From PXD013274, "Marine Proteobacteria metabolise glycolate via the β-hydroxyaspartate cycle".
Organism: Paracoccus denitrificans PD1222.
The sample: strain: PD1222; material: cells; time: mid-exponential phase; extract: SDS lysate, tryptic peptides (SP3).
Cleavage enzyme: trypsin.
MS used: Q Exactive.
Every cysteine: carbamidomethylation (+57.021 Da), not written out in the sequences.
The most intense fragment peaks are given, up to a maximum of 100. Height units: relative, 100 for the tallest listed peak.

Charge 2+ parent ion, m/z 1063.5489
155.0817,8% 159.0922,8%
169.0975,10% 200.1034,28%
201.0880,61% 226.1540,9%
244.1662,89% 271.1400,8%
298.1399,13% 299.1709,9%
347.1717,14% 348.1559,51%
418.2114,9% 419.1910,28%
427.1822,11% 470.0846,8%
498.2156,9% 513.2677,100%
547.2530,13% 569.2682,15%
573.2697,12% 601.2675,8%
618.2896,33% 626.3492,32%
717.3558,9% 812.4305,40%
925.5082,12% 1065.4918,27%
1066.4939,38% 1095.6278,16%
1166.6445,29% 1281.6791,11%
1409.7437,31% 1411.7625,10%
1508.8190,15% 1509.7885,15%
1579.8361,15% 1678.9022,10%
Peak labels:
y2	244.1662
y5	513.2677
y6	626.3492
y7	812.4305
y8	925.5082
y10	1095.6278
y11	1166.6445
y12	1281.6791
y13	1409.7437
y14	1508.8190
y15	1579.8361
b2	201.0880
b3	348.1559
b4	419.1910
b5	547.2530
b6	618.2896
b7	717.3558
y2-H2O	226.1540
b6-NH3	601.2675
int GP	155.0817
int AQ	200.1034
int AQA	271.1400
int QAV	299.1709
int FAQ	347.1717
int FAQA	418.2114
imm(W)	159.0922
Proposed peptide: AEFAQAVQDAGLIWIGPDPK
Est. probability: 99%
Close rivals: nothing close
PTMs: none | Molecular formula: C98H148N24O29 | Share of listed intensity explained: 79% | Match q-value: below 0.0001 | From protein: Biotin carboxyl carrier protein / biotin carboxylase (Pden_0323, A1AYU3) | Taxon: Paracoccus denitrificans